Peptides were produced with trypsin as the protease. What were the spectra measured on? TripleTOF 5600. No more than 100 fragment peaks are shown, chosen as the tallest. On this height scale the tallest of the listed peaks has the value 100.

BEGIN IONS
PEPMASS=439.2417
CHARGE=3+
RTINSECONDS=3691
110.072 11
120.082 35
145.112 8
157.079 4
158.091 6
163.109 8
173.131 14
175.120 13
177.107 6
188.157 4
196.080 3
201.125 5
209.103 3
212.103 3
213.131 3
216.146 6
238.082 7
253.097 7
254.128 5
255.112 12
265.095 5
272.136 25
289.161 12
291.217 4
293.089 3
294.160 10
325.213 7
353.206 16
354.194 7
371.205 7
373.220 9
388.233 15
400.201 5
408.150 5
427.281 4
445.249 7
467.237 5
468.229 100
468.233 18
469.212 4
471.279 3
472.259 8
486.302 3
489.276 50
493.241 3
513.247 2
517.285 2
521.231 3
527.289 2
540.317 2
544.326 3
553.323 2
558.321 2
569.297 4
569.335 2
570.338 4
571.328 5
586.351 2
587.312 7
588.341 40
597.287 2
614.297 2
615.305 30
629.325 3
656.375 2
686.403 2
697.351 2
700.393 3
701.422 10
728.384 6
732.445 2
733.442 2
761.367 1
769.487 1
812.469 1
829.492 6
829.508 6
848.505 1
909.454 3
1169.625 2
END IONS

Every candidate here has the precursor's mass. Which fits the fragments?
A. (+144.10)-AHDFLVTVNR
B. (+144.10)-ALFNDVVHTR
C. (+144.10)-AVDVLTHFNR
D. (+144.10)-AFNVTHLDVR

Candidate A, (+144.10)-AHDFLVTVNR.

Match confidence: very strong
Fragment assignments: H immonium (110.072), F immonium (120.082), y1-17 (158.091), y1 (175.120), b2(2+) (177.107), internal VT (201.125), b1 (216.146), y2-17 (272.136), y2 (289.161), a2 (325.213), b2 (353.206), y3-17 (371.205), y3 (388.233), b3 (468.233), y4-17 (472.259), y4 (489.276), internal HDFL (513.247), y5-18 (570.338), y5-17 (571.328), y5 (588.341), b4-18 (597.287), b4 (615.305), a5 (700.393), y6 (701.422), b5 (728.384), y7 (848.505)